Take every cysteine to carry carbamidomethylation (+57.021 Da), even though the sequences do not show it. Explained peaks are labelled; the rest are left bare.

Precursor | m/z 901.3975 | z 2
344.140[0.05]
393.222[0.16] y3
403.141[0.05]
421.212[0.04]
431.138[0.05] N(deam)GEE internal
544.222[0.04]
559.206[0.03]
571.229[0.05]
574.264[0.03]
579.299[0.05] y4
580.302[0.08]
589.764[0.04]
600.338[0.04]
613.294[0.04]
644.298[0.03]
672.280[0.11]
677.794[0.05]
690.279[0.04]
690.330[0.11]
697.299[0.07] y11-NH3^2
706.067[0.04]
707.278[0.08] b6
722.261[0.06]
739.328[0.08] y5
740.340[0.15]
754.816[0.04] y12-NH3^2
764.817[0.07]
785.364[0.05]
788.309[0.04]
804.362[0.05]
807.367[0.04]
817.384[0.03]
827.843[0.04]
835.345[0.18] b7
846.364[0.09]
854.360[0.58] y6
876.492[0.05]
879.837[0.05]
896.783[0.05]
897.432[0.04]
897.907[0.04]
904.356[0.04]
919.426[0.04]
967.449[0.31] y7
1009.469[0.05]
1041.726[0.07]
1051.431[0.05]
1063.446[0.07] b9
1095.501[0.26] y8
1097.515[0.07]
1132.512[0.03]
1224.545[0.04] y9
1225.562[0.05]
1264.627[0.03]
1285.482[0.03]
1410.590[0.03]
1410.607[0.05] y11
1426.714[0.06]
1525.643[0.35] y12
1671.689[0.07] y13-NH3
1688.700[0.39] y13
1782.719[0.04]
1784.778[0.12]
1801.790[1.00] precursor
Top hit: IYN(deam)GEEQIDCWFAR
Probability: 99%
PTMs: deamidation on N3; Monoisotopic mass: 1800.7777 Da; Error: +1.5 ppm; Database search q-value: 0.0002; Source protein: Inter-alpha-trypsin inhibitor heavy chain H5 (ITIH5, Q86UX2); Protein positions: 895-908; Organism: Homo sapiens; Precursor neutral mass: 1800.780 Da; Residues whose order the peaks leave open: G4-E5, F12-R14

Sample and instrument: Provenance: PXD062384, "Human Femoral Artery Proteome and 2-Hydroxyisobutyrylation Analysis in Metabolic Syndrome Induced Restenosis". The sample derives from Homo sapiens. Proteolysis: trypsin. The experiment used timsTOF Pro as its mass spectrometer. Charge deconvolution was applied to those fragments whose charge was readable.